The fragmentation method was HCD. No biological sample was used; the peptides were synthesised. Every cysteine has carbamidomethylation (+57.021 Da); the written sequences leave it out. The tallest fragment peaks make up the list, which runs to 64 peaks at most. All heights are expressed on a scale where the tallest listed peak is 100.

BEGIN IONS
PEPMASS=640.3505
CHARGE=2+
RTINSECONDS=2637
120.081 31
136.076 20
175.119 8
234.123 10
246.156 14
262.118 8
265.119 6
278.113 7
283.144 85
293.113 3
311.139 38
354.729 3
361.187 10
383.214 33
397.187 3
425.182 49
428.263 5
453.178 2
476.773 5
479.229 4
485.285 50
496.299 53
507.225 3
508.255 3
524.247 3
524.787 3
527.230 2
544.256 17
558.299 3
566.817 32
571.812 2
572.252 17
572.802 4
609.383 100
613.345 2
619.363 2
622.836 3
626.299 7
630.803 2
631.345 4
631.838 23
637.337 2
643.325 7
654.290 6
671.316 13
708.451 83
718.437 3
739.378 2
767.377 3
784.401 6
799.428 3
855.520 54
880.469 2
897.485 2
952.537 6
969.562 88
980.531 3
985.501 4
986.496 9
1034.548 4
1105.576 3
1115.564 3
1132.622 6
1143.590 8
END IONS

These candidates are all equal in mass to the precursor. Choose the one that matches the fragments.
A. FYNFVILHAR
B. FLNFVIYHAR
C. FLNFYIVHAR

A, sequence FYNFVILHAR.

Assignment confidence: near certain
Identified fragments: Imm-F (120.08); Imm-Y (136.08); y1 (175.12); internal-NF-CO (234.12); y2 (246.16); internal-NF (262.12); internal-YN (278.11); a2 (283.14); b2 (311.14); y6++ (354.73); internal-NFV (361.19); y3 (383.21); a3 (397.19); b3 (425.18); y7++ (428.26); y8-NH3++ (476.77); y8++ (485.29); y4 (496.30); internal-YNFV (524.25); a4 (544.26); y9-NH3++ (558.30); y9++ (566.82); b4 (572.25); y5 (609.38); p-H2O++ (631.35); p-NH3++ (631.84); a5 (643.33); b5-NH3 (654.29); b5 (671.32); y6 (708.45); b6-NH3 (767.38); b6 (784.40); y7 (855.52); b7 (897.49); y8-NH3 (952.54); y8 (969.56); b8 (1034.55); b9 (1105.58); y9 (1132.62)